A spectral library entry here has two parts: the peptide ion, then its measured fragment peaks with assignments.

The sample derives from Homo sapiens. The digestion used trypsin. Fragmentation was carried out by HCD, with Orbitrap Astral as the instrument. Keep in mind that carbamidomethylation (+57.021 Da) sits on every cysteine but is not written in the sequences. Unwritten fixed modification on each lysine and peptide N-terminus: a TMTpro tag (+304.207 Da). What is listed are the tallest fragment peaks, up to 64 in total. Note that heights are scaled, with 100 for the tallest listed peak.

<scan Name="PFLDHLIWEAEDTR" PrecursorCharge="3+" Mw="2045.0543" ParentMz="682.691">
<mz_array>110.071 120.081 159.091 175.119 217.133 223.154 230.171 245.128 259.140 276.166 282.145 300.171 305.212 366.178 406.261 426.754 429.211 434.256 434.752 443.259 443.757 448.754 451.319 457.256 457.756 491.300 514.298 521.338 532.344 549.336 560.811 564.401 570.838 591.269 608.835 609.336 659.076 662.420 668.339 673.762 720.316 744.432 776.445 777.446 798.732 805.843 821.508 856.199 906.393 908.252 910.276 914.506 919.425 923.733 952.683 955.578 959.536 966.711 1011.536 1019.479 1120.617 1132.561 1333.694 1384.668</mz_array>
<intensity_array>100 12 5 8 20 4 4 8 4 65 4 3 4 4 3 3 4 4 4 6 20 5 23 7 58 4 18 4 4 13 6 8 3 10 3 25 3 5 3 3 8 5 6 79 4 3 3 3 37 3 4 6 5 5 5 4 3 4 3 28 18 15 5 3</intensity_array>
<assignment>"H immonium" "F immonium" "W immonium" "y1" "" "" "" "" "y2-NH3" "y2" "" "int(IW)" "tag ion" "int(LDH)" "" "" "int(IWE)" "" "" "" "" "b5-H2O++" "" "" "b5++" "" "b6++" "a2" "" "b2" "" "" "b7++" "y5" "" "" "" "b3" "" "" "y6" "" "" "b4" "" "" "" "" "y7" "" "" "b5" "" "" "" "" "" "" "" "y8" "" "y9" "" ""</assignment>
</scan>
Confidence: confident, 99%